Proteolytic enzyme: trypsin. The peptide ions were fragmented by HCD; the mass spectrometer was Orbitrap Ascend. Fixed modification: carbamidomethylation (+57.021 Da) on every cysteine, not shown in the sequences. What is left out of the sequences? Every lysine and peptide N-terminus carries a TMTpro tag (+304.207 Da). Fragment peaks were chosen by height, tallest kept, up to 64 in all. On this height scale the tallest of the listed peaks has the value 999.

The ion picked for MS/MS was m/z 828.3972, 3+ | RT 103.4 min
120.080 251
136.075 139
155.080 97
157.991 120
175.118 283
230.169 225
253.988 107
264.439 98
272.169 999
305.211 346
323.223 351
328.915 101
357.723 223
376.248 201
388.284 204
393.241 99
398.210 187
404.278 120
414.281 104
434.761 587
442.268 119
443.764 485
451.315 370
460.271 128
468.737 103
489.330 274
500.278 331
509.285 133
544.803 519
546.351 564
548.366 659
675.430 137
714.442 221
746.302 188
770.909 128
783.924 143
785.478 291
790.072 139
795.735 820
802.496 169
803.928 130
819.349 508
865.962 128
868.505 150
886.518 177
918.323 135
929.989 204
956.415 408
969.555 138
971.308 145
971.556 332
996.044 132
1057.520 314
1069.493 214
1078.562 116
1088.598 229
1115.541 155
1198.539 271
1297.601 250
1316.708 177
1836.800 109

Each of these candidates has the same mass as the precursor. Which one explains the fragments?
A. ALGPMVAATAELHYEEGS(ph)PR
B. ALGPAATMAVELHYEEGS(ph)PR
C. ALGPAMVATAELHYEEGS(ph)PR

Selected: B, ALGPAATMAVELHYEEGS(ph)PR. Matching the b and y ions to the spectrum gives 8 for A, 12 for B and 9 for C.

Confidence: 99%
What each peak is:
175.12 → y1
272.17 → y2
376.25 → b1
489.33 → b2
546.35 → b3
714.44 → b5
785.48 → b6
886.52 → b7
1088.60 → b9
1316.71 → b11
783.92 → b13²⁺
929.99 → b15²⁺
398.21 → y4-H3PO4
819.35 → y7-H3PO4
956.42 → y8-H3PO4
1069.49 → y9-H3PO4
1198.54 → y10-H3PO4
1297.60 → y11-H3PO4
868.51 → b7-H2O
1057.52 → b18-H3PO4²⁺
795.74 → p-H3PO4³⁺
155.08 → int GP
136.08 → Y immonium
305.21 → cleaved tag